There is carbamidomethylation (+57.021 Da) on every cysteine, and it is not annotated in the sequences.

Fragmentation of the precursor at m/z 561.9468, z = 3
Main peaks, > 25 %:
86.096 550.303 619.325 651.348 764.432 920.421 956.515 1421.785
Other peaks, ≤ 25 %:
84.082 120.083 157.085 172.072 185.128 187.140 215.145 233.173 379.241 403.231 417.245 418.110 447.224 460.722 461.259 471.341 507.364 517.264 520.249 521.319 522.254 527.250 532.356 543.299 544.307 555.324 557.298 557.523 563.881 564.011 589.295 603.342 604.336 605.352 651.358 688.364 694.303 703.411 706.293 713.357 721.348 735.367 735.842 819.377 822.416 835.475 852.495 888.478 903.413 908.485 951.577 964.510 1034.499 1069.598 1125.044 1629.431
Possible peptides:
1. TLPM(ox)FNEALTFVER, probability 90%
Formula: C76H118N18O23S
Calculated mass: 1682.8338 Da
Precursor error: -9.0 ppm
Species: Pseudomonas fluorescens
Order taken from the database: T1-L2, P3-N6, V12-R14
Annotation: 86.096: Imm-L/I; 120.083: Imm-F; 403.231: y3; 550.303: y4; 651.348: y5; 706.293: int(PM(ox)FNEA); 735.367: y12^2+; 764.432: y6; 835.475: y7; 920.421: b8; 964.510: y8

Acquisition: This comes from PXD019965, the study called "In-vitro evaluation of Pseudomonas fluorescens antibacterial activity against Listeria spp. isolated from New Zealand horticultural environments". Organism: Pseudomonas fluorescens. Pseudomonas fluorescens isolates from an apple packhouse that inhibit Listeria on solid media were profiled by whole-cell lysate proteomics to compare secretion system proteins, especially the type VI secretion system, among strains. Four strains were analysed. Recorded for this sample: material: cells; medium: BHI broth; time: 24 h growth; extract: whole-cell lysate, tryptic digest. The enzyme used for digestion was trypsin. Which instrument? TripleTOF 6600.